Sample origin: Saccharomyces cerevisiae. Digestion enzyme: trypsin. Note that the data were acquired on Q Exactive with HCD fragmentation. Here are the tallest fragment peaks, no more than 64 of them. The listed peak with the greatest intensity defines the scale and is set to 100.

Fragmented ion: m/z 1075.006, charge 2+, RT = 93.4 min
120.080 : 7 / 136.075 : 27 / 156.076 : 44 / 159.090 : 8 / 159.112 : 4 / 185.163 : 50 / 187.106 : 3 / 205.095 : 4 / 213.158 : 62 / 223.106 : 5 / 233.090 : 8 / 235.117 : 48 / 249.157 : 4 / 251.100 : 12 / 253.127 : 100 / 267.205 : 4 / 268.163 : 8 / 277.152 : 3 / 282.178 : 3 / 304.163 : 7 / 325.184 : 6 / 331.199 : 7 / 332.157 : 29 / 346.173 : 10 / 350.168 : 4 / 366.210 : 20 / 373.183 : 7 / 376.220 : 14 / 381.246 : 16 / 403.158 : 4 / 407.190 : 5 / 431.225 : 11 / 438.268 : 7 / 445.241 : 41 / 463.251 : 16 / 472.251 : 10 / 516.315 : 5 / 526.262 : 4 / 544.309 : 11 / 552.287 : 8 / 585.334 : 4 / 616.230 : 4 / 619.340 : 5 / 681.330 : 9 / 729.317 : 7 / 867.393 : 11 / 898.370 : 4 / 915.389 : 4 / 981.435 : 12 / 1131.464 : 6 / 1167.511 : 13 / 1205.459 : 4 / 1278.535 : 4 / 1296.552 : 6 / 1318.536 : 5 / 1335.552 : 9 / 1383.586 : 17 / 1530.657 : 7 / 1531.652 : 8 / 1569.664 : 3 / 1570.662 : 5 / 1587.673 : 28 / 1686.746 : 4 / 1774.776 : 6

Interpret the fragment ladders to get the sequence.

The neutral mass calculated from the precursor m/z 1075.006 and charge 2+ is 2147.997 Da.

y series read C-terminus first; origin at water plus a proton (19.018):
y1 156.076: +137.058 = H
y2 253.127: +97.051 = P
y3 366.210: +113.083 = L/I
y4 552.287: +186.077 = W
y5 681.330: +129.043 = E
y? 867.393: +186.063 = possibly W, or A + D, or E + G (order not shown)
y? 981.435: +114.042 = N
y? 1167.511: +186.076 = W
y? 1296.552: +129.041 = E
y? 1383.586: +87.034 = S
y? 1530.657: +147.071 = F
y? 1587.673: +57.016 = G
y? 1686.746: +99.073 = V
Step from the final y ion to the whole peptide (MH+): 462.26 = a stretch that the mass alone does not identify

b series, N-terminal residue first, counted from a proton (1.007):
b2 213.158: +212.151 = possibly L/I + V (order not shown)
b3 376.220: +163.062 = Y
b4 463.251: +87.031 = S
b? 619.340: +156.089 = possibly R, or G + V (order not shown)

So far the sequence reads [212.151 Da]YSVGFSEWN[186.063 Da]EWLPH, with masses in place of the unread parts. Mass does not tell L from I, so L stands for either.

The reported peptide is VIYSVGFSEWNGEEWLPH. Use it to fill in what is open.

The gap of 212.151 is VI, calculated 212.152.
The gap of 186.063 is GE, calculated 186.064.
Whole peptide: calculated 2147.995 Da, measured 2147.997.

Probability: 0.99
Peaks accounted for:
120.080,immonium F
136.075,immonium Y
156.076,y1
159.090,immonium W
159.112,SV-CO internal
185.163,a2
187.106,SV internal
205.095,GF internal
213.158,b2
223.106,YS-CO internal
233.090,YS-H2O internal
235.117,y2-H2O
249.157,IY-CO internal
251.100,YS internal
253.127,y2
277.152,IY internal
304.163,VGF internal
332.157,YSV-H2O internal
350.168,YSV internal
366.210,y3
376.220,b3
403.158,SEW internal
407.190,YSVG internal
445.241,b4-H2O
463.251,b4
526.262,EWLP internal
544.309,b5-H2O
552.287,y4
619.340,b6
681.330,y5
867.393,y7
981.435,y8
1167.511,y9
1278.535,y10-H2O
1296.552,y10
1383.586,y11
1530.657,y12
1531.652,y12 isotope
1569.664,y13-H2O
1570.662,y13-H2O isotope
1587.673,y13
1686.746,y14